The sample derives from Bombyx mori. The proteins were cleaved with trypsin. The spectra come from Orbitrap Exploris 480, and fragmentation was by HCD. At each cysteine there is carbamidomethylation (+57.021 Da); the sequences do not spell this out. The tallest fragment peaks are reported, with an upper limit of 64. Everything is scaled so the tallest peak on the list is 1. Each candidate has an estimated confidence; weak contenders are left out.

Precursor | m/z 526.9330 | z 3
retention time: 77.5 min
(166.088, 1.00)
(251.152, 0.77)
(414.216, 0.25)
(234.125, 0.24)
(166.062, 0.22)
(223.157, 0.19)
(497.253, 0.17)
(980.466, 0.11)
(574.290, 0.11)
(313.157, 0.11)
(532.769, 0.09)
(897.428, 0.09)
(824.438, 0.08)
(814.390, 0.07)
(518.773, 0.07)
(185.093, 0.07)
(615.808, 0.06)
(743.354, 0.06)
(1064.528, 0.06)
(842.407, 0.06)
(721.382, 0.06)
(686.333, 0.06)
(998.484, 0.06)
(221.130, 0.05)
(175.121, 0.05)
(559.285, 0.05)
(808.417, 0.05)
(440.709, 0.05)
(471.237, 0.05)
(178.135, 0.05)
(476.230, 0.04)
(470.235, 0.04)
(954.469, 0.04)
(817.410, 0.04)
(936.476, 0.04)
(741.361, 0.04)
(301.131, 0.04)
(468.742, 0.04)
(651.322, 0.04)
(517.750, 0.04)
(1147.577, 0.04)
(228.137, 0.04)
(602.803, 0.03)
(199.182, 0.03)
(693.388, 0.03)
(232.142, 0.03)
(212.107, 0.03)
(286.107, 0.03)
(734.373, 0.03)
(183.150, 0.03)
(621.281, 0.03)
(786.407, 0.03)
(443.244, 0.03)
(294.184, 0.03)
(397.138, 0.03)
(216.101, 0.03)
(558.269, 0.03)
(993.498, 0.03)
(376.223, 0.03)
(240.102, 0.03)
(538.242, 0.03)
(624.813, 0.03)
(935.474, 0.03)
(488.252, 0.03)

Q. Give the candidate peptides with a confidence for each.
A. LHYIGHSQGATTFF (very strong, 99%)

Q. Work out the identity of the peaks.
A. 166.088 (y1), 216.101 (internal SQ), 223.157 (a2), 251.152 (b2), 301.131 (internal HY), 313.157 (y2), 414.216 (b3), 468.742 (b8²⁺), 471.237 (internal HYIG), 488.252 (b9-H2O²⁺), 497.253 (b9²⁺), 532.769 (b10²⁺), 574.290 (b11-H2O²⁺), 624.813 (b12-H2O²⁺), 693.388 (a6), 721.382 (b6), 808.417 (b7), 936.476 (b8), 993.498 (b9), 1064.528 (b10), 1147.577 (b11-H2O)

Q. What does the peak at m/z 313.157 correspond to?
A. mz=313.157; ion=y2; description=the last 2 residues (FF), charge 1+

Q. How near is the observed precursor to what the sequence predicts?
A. The error is +9.2 ppm relative to the theoretical m/z of 526.9282.

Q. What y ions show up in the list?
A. y1 and y2.

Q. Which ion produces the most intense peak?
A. The ion at m/z 166.088 is y1, corresponding to the last residue (F), charge 1+.